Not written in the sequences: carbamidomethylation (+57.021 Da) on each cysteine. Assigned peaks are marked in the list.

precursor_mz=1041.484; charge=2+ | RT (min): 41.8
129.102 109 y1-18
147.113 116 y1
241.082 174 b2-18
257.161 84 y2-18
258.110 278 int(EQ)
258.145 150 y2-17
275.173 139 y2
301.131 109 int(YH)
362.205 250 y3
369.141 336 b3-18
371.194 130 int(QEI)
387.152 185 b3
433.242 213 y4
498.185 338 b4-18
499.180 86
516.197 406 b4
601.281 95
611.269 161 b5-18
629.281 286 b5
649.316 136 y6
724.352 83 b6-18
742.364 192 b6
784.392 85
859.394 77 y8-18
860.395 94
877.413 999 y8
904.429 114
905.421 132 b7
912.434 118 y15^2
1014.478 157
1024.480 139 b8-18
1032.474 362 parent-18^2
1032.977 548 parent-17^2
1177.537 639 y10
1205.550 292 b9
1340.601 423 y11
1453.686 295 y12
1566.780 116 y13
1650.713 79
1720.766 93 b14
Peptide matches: {"EEQEILYHYPMSEASQK": "very strong, 99%"}
Chemical formula: C91H136N22O32S
Calculated monoisotopic mass: 2080.9412 Da
Explained intensity: 92%
Backbone bonds with an ion: 12 of 16
Stretches of unproven order: H8-Y9, P10-M11, S12-E13

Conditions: Sample organism: Homo sapiens. Proteolytic enzyme: trypsin. Fragmentation type: HCD.